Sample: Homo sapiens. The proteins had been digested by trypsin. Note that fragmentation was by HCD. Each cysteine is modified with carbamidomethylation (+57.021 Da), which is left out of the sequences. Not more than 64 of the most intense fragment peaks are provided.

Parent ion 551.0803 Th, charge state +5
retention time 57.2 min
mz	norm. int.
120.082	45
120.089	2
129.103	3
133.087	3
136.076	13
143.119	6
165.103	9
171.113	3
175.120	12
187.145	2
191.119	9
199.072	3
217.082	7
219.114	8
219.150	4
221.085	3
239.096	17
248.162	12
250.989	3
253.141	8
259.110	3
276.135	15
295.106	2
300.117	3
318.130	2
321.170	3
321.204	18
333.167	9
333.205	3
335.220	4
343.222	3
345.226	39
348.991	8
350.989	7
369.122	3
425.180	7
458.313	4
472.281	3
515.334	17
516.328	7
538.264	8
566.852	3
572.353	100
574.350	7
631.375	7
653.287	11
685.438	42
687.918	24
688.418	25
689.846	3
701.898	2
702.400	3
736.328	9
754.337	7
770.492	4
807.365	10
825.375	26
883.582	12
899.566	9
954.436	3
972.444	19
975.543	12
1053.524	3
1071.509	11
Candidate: GHTEIDTAFVYSEGQSETILGGLGLR via the M+1 peak (90%)
Modified residues: none; Chemical formula: C120H188N32O42; Calculated mass: 2749.3559 Da; From protein: Aldo-keto reductase family 7 member A3 (AKR7A3, O95154); Order taken from the database: G1-E4, Y11-E17, T18-I19, G24-L25
Fragment matches: y1 175.12 | y3 345.23 | y4 458.31 | y5 515.33 | y6 572.35 | y7 685.44 | y7(2+) 343.22 | y9 899.57 | b4 425.18 | b5 538.26 | b6 653.29 | b7 754.34 | b8 825.38 | b9 972.44 | b10 1071.51 | b7-H2O 736.33 | b8-H2O 807.37 | b9-H2O 954.44 | internal LG-CO 143.12 | internal LG 171.11 | internal AF-CO 191.12 | internal DT-H2O 199.07 | internal DT 217.08 | internal AF 219.11 | internal SET-H2O 300.12 | internal SET 318.13 | immonium F 120.08 | immonium Y 136.08